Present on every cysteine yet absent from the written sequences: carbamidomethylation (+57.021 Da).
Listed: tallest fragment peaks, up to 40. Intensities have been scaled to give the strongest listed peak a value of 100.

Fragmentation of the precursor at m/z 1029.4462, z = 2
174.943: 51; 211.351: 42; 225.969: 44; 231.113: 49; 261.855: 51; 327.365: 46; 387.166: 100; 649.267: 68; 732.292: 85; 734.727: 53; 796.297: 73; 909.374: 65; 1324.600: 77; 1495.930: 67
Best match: EFQEEATNSLLM[Oxidation]DEEEK
Match confidence: fairly high
PTMs: oxidation on M12 | Molecular formula: C85H132N20O37S | Monoisotopic mass: 2056.8783 Da | Error: -0.2 ppm | Share of listed intensity explained: 44% | Backbone bonds with an ion: 4 of 16 | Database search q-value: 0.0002 | From protein: ADP-ribose pyrophosphatase, mitochondrial (LOC113498801, A0A7E5W364) | Residues: 170-186 | Residues the ladder does not order: E1-A6, T7-L10, D13-K17
Peak assignments:
387.166	b3-18
1324.600	y11
796.297	y6
649.267	y5
909.374	y7

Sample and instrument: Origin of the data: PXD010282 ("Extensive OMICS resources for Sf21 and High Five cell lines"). Species in the dataset: Spodoptera frugiperda and Trichoplusia ni. Protease for the digest: trypsin. Fragments with a clear isotope pattern were recalculated as singly charged ions.